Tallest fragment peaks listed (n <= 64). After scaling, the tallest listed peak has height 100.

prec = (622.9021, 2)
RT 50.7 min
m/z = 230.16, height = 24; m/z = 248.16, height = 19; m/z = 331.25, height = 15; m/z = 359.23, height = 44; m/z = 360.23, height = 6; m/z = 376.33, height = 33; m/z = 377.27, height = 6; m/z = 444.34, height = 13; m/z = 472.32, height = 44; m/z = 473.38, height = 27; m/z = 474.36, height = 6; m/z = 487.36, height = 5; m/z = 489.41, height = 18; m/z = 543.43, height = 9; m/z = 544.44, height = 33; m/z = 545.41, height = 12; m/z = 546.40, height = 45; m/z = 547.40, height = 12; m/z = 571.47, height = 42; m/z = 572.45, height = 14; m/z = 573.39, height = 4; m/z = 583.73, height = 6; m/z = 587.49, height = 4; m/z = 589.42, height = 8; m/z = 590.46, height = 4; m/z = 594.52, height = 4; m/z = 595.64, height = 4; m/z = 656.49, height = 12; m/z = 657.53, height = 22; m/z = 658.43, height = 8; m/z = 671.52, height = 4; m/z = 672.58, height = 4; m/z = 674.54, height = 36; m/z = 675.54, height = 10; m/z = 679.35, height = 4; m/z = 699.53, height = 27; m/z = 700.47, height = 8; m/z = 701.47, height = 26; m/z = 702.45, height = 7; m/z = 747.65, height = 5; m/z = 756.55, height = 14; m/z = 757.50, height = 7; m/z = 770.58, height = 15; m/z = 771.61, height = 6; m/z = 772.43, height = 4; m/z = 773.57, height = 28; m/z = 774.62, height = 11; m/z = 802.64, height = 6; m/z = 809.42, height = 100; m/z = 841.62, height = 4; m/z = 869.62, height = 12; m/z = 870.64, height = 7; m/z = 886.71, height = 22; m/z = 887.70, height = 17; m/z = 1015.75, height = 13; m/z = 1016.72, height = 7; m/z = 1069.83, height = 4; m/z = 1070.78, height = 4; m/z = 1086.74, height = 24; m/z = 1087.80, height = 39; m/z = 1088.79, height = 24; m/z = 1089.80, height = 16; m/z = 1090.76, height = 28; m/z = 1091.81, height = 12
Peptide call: (tmt)-ELVQGLK(tmt)
How sure: almost certain, 99%
Mods: a TMT 6/10/11-plex tag on the N-terminus and a TMT 6/10/11-plex tag on K7
Bonds covered: 6 of 6
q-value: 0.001
Order taken from the database: none
Matched peaks: a1 331.25, b1 359.23, b1 isotope 360.23, y1 376.33, y1 isotope 377.27, a2 444.34, b2 472.32, y2 489.41, a3 543.43, y3 546.40, y3 isotope 547.40, b3 571.47, b3 isotope 572.45, y4-H2O 656.49, y4-NH3 657.53, y4-NH3 isotope 658.43, a4 671.52, y4 674.54, y4 isotope 675.54, b4 699.53, b4 isotope 700.47, b5 or y5-NH3 756.55, y5 773.57, y5 isotope 774.62, a6 841.62, b6 869.62, b6 isotope 870.64, y6 886.71

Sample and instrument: The sample originates from Pelagomonas calceolata. Sample details: strain: CCMP1756; material: cells; medium: Aquil synthetic seawater; mixed conditions: iron replete, deplete and resupply at high and low light, day and night, plus pooled reference; fraction: 4. Enzyme: trypsin. Instrument: LTQ Orbitrap Velos; fragmentation: CID. Low-resolution MS/MS; allow 0.5 m/z on fragment masses.